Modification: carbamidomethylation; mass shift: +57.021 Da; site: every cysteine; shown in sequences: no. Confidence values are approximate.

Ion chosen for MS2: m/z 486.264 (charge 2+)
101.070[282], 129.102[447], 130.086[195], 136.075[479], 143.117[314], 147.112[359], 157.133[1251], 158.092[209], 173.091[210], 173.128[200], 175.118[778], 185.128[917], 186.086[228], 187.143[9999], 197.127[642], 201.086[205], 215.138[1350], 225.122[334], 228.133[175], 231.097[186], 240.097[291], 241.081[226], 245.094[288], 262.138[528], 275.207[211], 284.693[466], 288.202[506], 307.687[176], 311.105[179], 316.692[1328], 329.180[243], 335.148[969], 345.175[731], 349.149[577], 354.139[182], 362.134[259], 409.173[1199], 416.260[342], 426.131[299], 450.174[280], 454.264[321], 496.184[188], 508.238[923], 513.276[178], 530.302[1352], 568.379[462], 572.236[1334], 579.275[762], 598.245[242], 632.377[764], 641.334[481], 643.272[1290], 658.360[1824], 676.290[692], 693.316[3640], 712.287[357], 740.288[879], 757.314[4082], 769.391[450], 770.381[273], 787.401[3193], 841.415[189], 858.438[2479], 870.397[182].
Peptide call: LAEQNQLR
Probability correct: 99%
Elemental formula: C40H70N14O14; Calculated mass: 970.5196 Da; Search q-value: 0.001; Measured neutral mass: 970.513 Da
Peak annotations:
175.118	y1
288.202	y2
416.260	y3
530.302	y4
658.360	y5
787.401	y6
858.438	y7
185.128	b2
158.092	y1-NH3
513.276	y4-NH3
641.334	y5-NH3
769.391	y6-H2O
770.381	y6-NH3
841.415	y7-NH3
157.133	a2
101.070	Imm-Q

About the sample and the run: Cleaved with trypsin. Instrument: Orbitrap Fusion Lumos (fragmentation by HCD).